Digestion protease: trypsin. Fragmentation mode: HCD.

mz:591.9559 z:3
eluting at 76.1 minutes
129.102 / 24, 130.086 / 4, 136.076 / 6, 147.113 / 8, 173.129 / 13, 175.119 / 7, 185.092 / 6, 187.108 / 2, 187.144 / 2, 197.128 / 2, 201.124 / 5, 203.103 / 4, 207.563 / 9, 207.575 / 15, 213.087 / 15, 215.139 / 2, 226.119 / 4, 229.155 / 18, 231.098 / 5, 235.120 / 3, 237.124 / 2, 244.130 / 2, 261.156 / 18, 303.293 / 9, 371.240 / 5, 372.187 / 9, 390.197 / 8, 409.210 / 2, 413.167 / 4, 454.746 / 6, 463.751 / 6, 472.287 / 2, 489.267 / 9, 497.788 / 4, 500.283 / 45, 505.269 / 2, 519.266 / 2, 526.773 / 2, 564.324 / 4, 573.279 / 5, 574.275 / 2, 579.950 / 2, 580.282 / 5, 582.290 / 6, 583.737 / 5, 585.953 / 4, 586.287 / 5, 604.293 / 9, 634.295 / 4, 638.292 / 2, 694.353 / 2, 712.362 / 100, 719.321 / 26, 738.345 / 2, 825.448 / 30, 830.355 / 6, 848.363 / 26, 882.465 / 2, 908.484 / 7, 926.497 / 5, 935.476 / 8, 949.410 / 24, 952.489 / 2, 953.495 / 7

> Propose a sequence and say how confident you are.
RTLEPDLTEDDVENK (confident, 99%)

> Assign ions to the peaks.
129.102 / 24 [y1-18], 130.086 / 4 [y1-17], 136.076 / 6 [none], 147.113 / 8 [y1], 173.129 / 13 [none], 175.119 / 7 [none], 185.092 / 6 [internal PD-28], 187.108 / 2 [none], 187.144 / 2 [internal TL-28], 197.128 / 2 [internal TL-18], 201.124 / 5 [none], 203.103 / 4 [internal TE-28], 207.563 / 9 [none], 207.575 / 15 [none], 213.087 / 15 [internal PD], 215.139 / 2 [internal TL], 226.119 / 4 [none], 229.155 / 18 [none], 231.098 / 5 [internal TE], 235.120 / 3 [none], 237.124 / 2 [none], 244.130 / 2 [y2-17], 261.156 / 18 [y2], 303.293 / 9 [none], 371.240 / 5 [b3], 372.187 / 9 [y3-18], 390.197 / 8 [y3], 409.210 / 2 [none], 413.167 / 4 [none], 454.746 / 6 [b8-18^2], 463.751 / 6 [b8^2], 472.287 / 2 [a4], 489.267 / 9 [y4], 497.788 / 4 [none], 500.283 / 45 [b4], 505.269 / 2 [none], 519.266 / 2 [b9-18^2], 526.773 / 2 [none], 564.324 / 4 [none], 573.279 / 5 [none], 574.275 / 2 [none], 579.950 / 2 [none], 580.282 / 5 [none], 582.290 / 6 [none], 583.737 / 5 [none], 585.953 / 4 [precursor-18^3], 586.287 / 5 [precursor-18^3 iso1], 604.293 / 9 [y5], 634.295 / 4 [b11-18^2], 638.292 / 2 [none], 694.353 / 2 [b6-18], 712.362 / 100 [b6], 719.321 / 26 [y6], 738.345 / 2 [none], 825.448 / 30 [b7], 830.355 / 6 [y7-18], 848.363 / 26 [y7], 882.465 / 2 [none], 908.484 / 7 [b8-18], 926.497 / 5 [b8], 935.476 / 8 [none], 949.410 / 24 [y8], 952.489 / 2 [none], 953.495 / 7 [none]

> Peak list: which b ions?
b3, b4, b6, b7 and b8.

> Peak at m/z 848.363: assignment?
That peak, m/z 848.363, is y7: the last 7 residues (EDDVENK), charge 1+.

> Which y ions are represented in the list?
y1, y2, y3, y4, y5, y6, y7 and y8.

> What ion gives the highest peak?
m/z 712.362 represents b6, namely the first 6 residues (RTLEPD), charge 1+.